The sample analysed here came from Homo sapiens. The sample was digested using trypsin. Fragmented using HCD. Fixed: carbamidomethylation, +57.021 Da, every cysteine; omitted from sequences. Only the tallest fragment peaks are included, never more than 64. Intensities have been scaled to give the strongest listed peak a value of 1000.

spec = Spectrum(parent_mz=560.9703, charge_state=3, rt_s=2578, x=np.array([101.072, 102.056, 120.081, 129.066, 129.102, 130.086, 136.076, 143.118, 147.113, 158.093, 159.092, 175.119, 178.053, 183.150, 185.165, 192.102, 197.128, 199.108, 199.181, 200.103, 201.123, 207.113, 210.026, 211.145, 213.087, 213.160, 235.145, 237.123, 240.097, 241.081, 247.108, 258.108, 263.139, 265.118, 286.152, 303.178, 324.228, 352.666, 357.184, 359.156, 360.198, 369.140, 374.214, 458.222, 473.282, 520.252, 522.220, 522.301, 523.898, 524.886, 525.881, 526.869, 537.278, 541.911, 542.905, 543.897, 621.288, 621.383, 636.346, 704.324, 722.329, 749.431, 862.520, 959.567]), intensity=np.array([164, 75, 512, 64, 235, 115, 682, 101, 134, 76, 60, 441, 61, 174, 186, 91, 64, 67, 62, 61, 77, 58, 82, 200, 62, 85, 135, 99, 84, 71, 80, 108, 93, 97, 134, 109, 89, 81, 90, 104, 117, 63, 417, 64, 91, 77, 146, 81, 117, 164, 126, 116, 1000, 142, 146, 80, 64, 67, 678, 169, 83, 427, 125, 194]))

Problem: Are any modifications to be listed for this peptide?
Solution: None to report.

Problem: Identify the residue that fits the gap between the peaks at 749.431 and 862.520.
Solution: The step is 113.089; leucine or isoleucine (L/I) has residue mass 113.084 and matches it.

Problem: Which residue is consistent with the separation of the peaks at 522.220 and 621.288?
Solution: The match is valine (V): gap 99.068, residue mass 99.068.

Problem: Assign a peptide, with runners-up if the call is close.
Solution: YTEQVTPLLVYAQR (0.99)

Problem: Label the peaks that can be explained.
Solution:
m/z 175.119: y1+
m/z 303.178: y2+
m/z 374.214: y3+
m/z 537.278: y4+
m/z 636.346: y5+
m/z 749.431: y6+
m/z 862.520: y7+
m/z 959.567: y8+
m/z 265.118: b2+
m/z 522.220: b4+
m/z 621.288: b5+
m/z 722.329: b6+
m/z 158.093: y1-NH3+
m/z 286.152: y2-NH3+
m/z 520.252: y4-NH3+
m/z 522.301: y9-NH3++
m/z 247.108: b2-H2O+
m/z 704.324: b6-H2O+
m/z 237.123: a2+
m/z 183.150: int. PL-CO
m/z 185.165: int. LV-CO
m/z 199.108: int. TP
m/z 200.103: int. AQ
m/z 201.123: int. VT
m/z 211.145: int. PL
m/z 213.160: int. LV
m/z 235.145: int. VY-CO
m/z 240.097: int. EQ-H2O
m/z 258.108: int. EQ
m/z 263.139: int. VY
m/z 324.228: int. PLL
m/z 359.156: int. TEQ
m/z 458.222: int. TEQV
m/z 101.072: Imm-Q
m/z 102.056: Imm-E
m/z 136.076: Imm-Y

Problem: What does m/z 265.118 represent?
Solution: m/z 265.118 is b2+: the first 2 residues (YT), charge 1+.

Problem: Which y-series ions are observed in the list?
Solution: y1, y2, y3, y4, y5, y6, y7 and y8.

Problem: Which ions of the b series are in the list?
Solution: b2, b4, b5 and b6.

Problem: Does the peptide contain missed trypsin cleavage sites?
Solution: Zero.